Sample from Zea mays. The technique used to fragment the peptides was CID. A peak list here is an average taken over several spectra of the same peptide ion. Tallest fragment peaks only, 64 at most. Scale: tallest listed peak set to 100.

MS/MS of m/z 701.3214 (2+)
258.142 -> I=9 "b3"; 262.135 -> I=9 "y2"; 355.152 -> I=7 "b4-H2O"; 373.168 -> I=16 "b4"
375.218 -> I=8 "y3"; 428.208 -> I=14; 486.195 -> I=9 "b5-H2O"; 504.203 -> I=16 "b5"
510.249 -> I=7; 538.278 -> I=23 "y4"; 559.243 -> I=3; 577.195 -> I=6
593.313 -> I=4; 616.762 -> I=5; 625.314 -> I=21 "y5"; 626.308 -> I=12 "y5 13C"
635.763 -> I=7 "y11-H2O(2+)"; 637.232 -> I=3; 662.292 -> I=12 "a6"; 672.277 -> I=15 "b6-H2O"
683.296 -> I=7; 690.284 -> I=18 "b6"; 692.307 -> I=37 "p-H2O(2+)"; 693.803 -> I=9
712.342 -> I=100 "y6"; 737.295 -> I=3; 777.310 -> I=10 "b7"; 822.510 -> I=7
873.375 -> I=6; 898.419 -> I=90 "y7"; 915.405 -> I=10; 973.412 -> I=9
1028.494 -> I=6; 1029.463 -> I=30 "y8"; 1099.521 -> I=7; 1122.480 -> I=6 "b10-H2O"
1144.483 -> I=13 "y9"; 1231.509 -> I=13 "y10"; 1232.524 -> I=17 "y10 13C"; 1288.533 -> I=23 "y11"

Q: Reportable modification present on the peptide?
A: None to report.

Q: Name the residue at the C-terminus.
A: Lysine, K.

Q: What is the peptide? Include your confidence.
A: LGSDMWSSYLDK
Chance of being right: 99%

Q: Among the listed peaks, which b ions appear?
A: b3, b4, b5, b6 and b7.

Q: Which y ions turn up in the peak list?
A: y2, y3, y4, y5, y6, y7, y8, y9, y10 and y11.

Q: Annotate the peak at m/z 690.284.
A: The peak at m/z 690.284 is assigned to b6, which represents the first 6 residues (LGSDMW), charge 1+.